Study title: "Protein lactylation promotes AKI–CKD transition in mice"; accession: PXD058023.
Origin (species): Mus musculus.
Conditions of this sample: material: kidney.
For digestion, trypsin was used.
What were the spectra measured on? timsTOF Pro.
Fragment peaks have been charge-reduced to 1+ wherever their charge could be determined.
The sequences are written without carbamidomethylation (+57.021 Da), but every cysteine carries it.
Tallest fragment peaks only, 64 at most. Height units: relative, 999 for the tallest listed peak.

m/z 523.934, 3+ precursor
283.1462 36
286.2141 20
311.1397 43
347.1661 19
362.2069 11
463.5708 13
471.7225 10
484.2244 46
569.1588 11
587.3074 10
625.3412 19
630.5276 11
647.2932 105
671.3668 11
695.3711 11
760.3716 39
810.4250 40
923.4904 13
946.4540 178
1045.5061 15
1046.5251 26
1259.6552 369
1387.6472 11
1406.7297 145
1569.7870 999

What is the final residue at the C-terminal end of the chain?
Arginine, symbol R.

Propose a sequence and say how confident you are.
YFK[hydroxyisobutyryl]VWLYHDGR (highly likely)

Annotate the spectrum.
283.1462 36 a2
286.2141 20 n/a
311.1397 43 b2
347.1661 19 y3
362.2069 11 internal-FK[hydroxyisobutyryl]
463.5708 13 n/a
471.7225 10 n/a
484.2244 46 y4
569.1588 11 n/a
587.3074 10 n/a
625.3412 19 n/a
630.5276 11 n/a
647.2932 105 y5
671.3668 11 n/a
695.3711 11 n/a
760.3716 39 y6
810.4250 40 b5
923.4904 13 b6
946.4540 178 y7
1045.5061 15 y8
1046.5251 26 n/a
1259.6552 369 y9
1387.6472 11 n/a
1406.7297 145 y10
1569.7870 999 precursor